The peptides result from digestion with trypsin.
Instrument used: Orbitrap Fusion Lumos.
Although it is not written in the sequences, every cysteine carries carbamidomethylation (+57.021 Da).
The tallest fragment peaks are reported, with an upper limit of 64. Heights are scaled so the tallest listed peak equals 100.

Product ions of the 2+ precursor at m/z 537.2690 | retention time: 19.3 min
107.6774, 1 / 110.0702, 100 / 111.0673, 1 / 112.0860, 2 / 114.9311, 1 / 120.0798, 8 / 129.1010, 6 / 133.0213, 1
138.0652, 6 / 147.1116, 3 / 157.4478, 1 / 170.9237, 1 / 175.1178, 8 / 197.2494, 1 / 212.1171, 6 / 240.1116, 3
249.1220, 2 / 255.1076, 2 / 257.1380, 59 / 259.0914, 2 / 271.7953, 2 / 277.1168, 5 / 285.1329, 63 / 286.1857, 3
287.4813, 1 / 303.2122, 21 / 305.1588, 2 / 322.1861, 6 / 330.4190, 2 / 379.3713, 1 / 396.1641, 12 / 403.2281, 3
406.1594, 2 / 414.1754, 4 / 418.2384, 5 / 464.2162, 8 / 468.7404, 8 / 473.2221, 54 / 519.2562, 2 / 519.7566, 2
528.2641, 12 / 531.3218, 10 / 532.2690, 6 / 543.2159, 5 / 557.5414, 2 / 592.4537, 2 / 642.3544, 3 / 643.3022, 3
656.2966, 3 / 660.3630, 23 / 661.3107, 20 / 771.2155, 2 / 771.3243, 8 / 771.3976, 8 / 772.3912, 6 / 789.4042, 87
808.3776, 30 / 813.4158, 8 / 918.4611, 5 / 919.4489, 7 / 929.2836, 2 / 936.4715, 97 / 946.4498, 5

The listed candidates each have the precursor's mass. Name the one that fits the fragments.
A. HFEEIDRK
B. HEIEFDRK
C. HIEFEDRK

The answer is A. Looking at matched b and y ions, we get 14 for A, 8 for B and 8 for C.

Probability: 99%
What each peak is: 147.1116 [y1], 303.2122 [y2], 418.2384 [y3], 531.3218 [y4], 660.3630 [y5], 789.4042 [y6], 936.4715 [y7], 468.7404 [y7^2], 285.1329 [b2], 414.1754 [b3], 543.2159 [b4], 656.2966 [b5], 771.3243 [b6], 464.2162 [b7^2], 129.1010 [y1-H2O], 286.1857 [y2-NH3], 642.3544 [y5-H2O], 771.3976 [y6-H2O], 918.4611 [y7-H2O], 919.4489 [y7-NH3], 396.1641 [b3-H2O], 257.1380 [a2], 528.2641 [p-H2O^2], 249.1220 [int. FE-CO], 259.0914 [int. EE], 277.1168 [int. FE], 406.1594 [int. FEE], 110.0702 [H immonium], 112.0860 [R-NH3 immonium], 120.0798 [F immonium]